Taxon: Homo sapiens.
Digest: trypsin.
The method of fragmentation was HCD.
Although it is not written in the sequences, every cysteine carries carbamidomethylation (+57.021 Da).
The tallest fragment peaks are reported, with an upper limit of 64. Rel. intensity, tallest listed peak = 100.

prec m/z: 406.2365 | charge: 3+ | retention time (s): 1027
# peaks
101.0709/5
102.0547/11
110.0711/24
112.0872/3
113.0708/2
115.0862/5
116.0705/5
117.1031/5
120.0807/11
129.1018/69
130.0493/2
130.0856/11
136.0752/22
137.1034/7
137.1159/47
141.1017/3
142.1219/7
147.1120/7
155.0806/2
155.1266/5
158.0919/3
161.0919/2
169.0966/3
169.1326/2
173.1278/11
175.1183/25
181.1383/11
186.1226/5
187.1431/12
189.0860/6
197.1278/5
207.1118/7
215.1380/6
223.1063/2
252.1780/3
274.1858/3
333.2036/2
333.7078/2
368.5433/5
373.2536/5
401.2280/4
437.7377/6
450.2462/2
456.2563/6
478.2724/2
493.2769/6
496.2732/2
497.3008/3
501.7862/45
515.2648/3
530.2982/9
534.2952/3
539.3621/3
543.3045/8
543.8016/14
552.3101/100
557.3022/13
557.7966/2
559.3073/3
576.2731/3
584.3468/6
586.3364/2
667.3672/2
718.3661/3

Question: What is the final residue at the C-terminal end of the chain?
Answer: The residue is arginine (R).

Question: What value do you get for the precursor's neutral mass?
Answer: Evaluating 3 × (m/z − 1.00728) gives 1215.688 Da.

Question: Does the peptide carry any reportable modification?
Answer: Modifications to report: none.

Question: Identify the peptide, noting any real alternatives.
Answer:
1) LTKRSEEVVR (near certain, 99%)

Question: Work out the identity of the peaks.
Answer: y1 at 175.1183, y2 at 274.1858, y3 at 373.2536, y6 at 718.3661, y7++ at 437.7377, y8++ at 501.7862, y9++ at 552.3101, y9+++ at 368.5433, b2 at 215.1380, y1-NH3 at 158.0919, y8-NH3++ at 493.2769, y9-H2O++ at 543.3045, y9-NH3++ at 543.8016, b2-H2O at 197.1278, a2 at 187.1431, imm E at 102.0547, imm R-NH3 at 112.0872